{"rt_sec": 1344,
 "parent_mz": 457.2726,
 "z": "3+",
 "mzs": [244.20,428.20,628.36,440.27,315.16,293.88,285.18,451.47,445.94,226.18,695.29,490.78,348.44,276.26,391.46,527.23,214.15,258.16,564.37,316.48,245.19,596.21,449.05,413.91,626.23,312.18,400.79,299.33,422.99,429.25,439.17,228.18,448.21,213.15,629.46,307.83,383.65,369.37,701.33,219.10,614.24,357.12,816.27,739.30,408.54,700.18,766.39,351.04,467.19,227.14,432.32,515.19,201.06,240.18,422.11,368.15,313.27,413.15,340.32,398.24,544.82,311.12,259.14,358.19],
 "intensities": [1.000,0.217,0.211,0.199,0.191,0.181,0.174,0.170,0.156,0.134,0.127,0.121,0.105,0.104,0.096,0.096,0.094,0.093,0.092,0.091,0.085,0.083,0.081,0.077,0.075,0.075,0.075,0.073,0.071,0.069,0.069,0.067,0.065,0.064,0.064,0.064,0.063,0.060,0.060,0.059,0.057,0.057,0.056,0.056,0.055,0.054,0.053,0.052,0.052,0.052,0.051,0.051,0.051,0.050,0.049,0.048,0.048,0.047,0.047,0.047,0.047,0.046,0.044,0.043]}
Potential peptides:
- KKEEVQTVLAPK | 0.99
Mods: none; Calculated monoisotopic mass: 1368.7977 Da; Protein: Polyketide synthase PksL (pksL, Q05470); Protein positions: 1621-1632; Taxon: Bacillus subtilis; Measured neutral mass: 1368.796 Da
Annotated peaks: 244.20: y2; 315.16: y3; 428.20: y4; 527.23: y5; 628.36: y6; 515.19: b4; 258.16: b4^2+; 614.24: b5; 226.18: y2-18; 240.18: b2-17; 368.15: b3-18; 596.21: b5-18; 451.47: prec-18^3+; 429.25: y4 13C; 629.46: y6 13C

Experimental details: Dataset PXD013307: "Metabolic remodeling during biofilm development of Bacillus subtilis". The specimen is from Bacillus subtilis subsp. subtilis NCIB 3610 = ATCC 6051 = DSM 10. Enzymatic digestion was performed using trypsin. Fragmentation type: HCD. The fragment scans are low resolution (about ±0.5 m/z).